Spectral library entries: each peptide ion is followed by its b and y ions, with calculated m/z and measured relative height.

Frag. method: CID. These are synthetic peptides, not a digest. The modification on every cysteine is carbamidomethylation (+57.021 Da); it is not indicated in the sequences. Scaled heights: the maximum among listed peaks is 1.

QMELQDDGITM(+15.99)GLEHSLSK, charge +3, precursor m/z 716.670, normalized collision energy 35
260.11	0.030 <b2>
347.23	0.010 <y3>
389.15	0.020 <b3>
434.26	0.030 <y4>
435.74	0.040 <y8++>
502.23	0.030 <b4>
509.26	0.040 <y9++>
559.78	0.150 <y10++>
571.32	0.040 <y5>
616.32	0.040 <y11++>
630.29	0.110 <b5>
644.83	0.170 <y12++>
700.36	0.090 <y6>
702.35	0.240 <y13++>
759.86	1.000 <y14++>
813.45	0.030 <y7>
823.89	0.990 <y15++>
857.87	0.020 <b15++>
860.35	0.010 <b7>
870.47	0.080 <y8>
880.43	0.500 <y16++>
901.39	0.020 <b16++>
917.37	0.010 <b8>
944.95	0.560 <y17++>
957.93	0.020 <b17++>
1001.45	0.070 <b18++>
1010.47	0.040 <y18++>
1017.50	0.050 <y9>
1030.45	0.010 <b9>
1118.55	0.040 <y10>

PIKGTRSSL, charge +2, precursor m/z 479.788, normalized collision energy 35
211.14	0.260 <b2>
219.13	0.030 <y2>
310.67	0.010 <y6++>
327.21	0.030 <b6++>
339.24	0.110 <b3>
370.72	0.090 <b7++>
374.72	0.900 <y7++>
396.26	0.070 <b4>
414.24	0.260 <b8++>
431.26	0.260 <y8++>
462.27	0.220 <y4>
497.31	0.020 <b5>
563.31	0.070 <y5>
620.34	1.000 <y6>
653.41	0.020 <b6>
740.44	0.030 <b7>
748.43	0.990 <y7>
827.47	0.040 <b8>
861.52	0.050 <y8>

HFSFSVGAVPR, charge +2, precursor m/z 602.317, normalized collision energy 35
272.17	0.060 <y2>
285.13	0.500 <b2>
371.24	0.030 <y3>
372.17	0.030 <b3>
499.30	0.130 <y5>
519.24	0.030 <b4>
598.37	0.010 <y6>
685.40	0.120 <y7>
705.34	0.040 <b6>
762.36	0.010 <b7>
832.47	0.180 <y8>
833.39	0.070 <b8>
919.50	1.000 <y9>
932.46	0.090 <b9>
1066.57	0.250 <y10>

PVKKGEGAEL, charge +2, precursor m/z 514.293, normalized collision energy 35
197.13	0.150 <b2>
261.14	0.020 <y2>
325.22	0.030 <b3>
384.22	0.060 <b8++>
389.20	0.010 <y4>
416.23	0.060 <y8++>
448.75	1.000 <b9++>
453.32	0.020 <b4>
465.77	0.090 <y9++>
575.27	0.040 <y6>
639.38	0.080 <b6>
696.40	0.020 <b7>
703.36	0.160 <y7>
767.44	0.160 <b8>
831.46	0.450 <y8>
896.48	0.020 <b9>
930.53	0.060 <y9>